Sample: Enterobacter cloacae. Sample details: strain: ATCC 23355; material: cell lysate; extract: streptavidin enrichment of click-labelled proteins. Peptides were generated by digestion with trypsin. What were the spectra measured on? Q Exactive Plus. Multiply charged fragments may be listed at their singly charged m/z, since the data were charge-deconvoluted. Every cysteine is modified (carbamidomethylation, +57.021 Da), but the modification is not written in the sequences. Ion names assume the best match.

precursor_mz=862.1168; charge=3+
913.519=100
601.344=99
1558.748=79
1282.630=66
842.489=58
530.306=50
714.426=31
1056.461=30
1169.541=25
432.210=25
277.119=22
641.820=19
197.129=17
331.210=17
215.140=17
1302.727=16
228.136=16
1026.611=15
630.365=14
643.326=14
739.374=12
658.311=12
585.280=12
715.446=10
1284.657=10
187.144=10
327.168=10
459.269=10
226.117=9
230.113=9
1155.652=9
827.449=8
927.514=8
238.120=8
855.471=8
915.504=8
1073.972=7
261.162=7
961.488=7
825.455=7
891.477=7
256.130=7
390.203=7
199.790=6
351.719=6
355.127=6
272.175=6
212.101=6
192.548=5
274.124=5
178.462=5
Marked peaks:
261.162	int. LF
277.119	int. FE
331.210	y3
390.203	int. LFE
459.269	y4
530.306	y5
585.280	b11++
601.344	y6
641.820	b12++
658.311	b6
714.426	y7
825.455	y8-NH3
842.489	y8
913.519	y9
915.504	y17++
1026.611	y10
1056.461	b10
1155.652	y11
1169.541	b11
1282.630	b12
1302.727	y12
1558.748	b14
Call: GEEVSRPADDILFEIAQLAAQGVR
P(correct): 0.99
Calculated mass: 2583.3293 Da; Precursor error: -0.3 ppm; Share of listed intensity explained: 72%; Taxon: Enterobacter cloacae; Measured neutral mass: 2583.329 Da; Stretches of unproven order: G1-R6, A8-D10, G22-R24